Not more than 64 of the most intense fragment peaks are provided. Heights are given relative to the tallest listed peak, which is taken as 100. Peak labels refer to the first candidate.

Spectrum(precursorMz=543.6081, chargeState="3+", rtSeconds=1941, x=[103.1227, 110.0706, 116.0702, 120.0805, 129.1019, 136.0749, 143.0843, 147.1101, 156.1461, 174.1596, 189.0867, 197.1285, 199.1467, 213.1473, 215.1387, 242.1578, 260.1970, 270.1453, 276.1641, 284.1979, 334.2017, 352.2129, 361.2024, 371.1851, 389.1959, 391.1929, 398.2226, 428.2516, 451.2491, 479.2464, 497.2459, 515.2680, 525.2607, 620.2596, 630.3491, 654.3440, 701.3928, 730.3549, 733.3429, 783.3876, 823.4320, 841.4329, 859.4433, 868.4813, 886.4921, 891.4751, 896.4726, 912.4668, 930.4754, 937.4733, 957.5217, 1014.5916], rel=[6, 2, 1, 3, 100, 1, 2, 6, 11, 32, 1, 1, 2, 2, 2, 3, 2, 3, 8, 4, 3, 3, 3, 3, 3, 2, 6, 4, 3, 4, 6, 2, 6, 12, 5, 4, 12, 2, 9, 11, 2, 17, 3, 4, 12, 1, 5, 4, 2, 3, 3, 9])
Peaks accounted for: 276.16 (y2), 391.19 (y3), 428.25 (b4), 620.26 (y5), 654.34 (b6), 733.34 (y6), 783.39 (b7), 868.48 (a8), 896.47 (b8)
Interpretation: KADLPEEILNDDTR [secure]
Precursor error: -1.8 ppm
Share of listed intensity explained: 16%
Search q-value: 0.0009
Neutral mass: 1627.802 Da
Residues the ladder does not order: K1-L4, P5-E6, N10-D11, T13-R14

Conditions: Digestion: trypsin.